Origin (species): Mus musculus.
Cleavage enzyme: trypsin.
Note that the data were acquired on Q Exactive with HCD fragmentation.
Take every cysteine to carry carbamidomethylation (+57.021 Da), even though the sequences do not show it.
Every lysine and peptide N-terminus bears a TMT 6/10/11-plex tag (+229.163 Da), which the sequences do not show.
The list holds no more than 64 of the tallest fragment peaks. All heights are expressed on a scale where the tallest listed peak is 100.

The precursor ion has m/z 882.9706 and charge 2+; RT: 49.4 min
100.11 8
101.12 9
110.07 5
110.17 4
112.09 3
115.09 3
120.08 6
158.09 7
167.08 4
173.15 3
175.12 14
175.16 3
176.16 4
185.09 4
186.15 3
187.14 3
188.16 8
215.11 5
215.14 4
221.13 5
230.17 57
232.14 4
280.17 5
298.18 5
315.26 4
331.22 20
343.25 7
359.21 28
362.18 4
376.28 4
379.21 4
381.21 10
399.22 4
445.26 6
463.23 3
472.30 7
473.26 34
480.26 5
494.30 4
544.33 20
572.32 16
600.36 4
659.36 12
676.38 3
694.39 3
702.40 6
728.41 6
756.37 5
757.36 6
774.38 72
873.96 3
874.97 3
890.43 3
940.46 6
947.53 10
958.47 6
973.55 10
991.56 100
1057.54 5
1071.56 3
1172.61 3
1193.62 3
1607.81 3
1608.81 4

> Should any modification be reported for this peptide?
No modification to report.

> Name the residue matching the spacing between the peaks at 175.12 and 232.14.
Measured gap 57.02 versus residue mass 57.02: a match to glycine (G).

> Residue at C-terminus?
R = arginine.

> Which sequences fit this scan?
1) ENVSDPSLTITFGR - very strong, 99%

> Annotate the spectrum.
112.09: immonium R-17
120.08: immonium F
158.09: y1-17
167.08: int. PS-18
175.12: y1
185.09: int. PS
187.14: int. LT-28
215.11: y2-17
215.14: int. LT
230.17: whole tag
232.14: y2
280.17: int. PSL-18
298.18: int. PSL
331.22: a1
359.21: b1
362.18: y3-17
379.21: y3
399.22: int. PSLT
445.26: a2
463.23: y4-17
473.26: b2
480.26: y4
544.33: a3
572.32: b3
659.36: b4
676.38: y6-18
694.39: y6
756.37: b5-18
757.36: b5-17
774.38: b5
873.96: precursor-18^2+
940.46: b7-18
958.47: b7
973.55: y9-18
991.56: y9
1071.56: b8
1172.61: b9
1193.62: y11

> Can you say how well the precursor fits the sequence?
Since the calculated m/z is 882.9701, the error works out to +0.6 ppm.

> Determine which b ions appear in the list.
b1, b2, b3, b4, b5, b7, b8 and b9.